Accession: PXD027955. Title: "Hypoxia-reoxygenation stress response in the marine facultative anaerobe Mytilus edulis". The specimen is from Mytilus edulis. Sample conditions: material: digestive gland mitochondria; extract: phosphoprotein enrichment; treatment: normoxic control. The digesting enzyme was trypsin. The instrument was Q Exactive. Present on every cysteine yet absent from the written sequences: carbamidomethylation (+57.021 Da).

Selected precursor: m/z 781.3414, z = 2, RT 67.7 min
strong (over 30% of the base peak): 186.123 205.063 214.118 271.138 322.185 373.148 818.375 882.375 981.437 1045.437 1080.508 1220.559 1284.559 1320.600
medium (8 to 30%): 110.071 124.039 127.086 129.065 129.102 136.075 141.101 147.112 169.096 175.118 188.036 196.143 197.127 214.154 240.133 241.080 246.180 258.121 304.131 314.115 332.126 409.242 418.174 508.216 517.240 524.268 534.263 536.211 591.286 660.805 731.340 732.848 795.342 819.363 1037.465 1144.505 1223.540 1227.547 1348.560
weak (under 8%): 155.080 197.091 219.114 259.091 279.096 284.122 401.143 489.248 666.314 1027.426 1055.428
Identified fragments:
internal GP-28: 127.086
imm Y: 136.075
internal GP: 155.080
y1: 175.118
a2: 186.123
b2-17: 197.091
internal GM[Oxidation]: 205.063
b2: 214.118
b3: 271.138
internal VGM[Oxidation]: 304.131
y2: 322.185
b4-17: 401.143
b4: 418.174
a5: 489.248
b5: 517.240
y4: 534.263
y5: 591.286
y7-64: 731.340
y7: 795.342
y8-64: 818.375
y8: 882.375
y9-64: 981.437
y9-18: 1027.426
y9: 1045.437
y10-64: 1080.508
y10: 1144.505
y11-64: 1227.547
y12-64: 1284.559
y12: 1348.560
Match: NVGM[Oxidation]VYSGM[Oxidation]GPDFR
Assignment confidence: very high, 99%
Modifications: oxidation on M4 and oxidation on M9
Precursor error: -1.2 ppm
Matched intensity: 64%
Organism: Mytilus edulis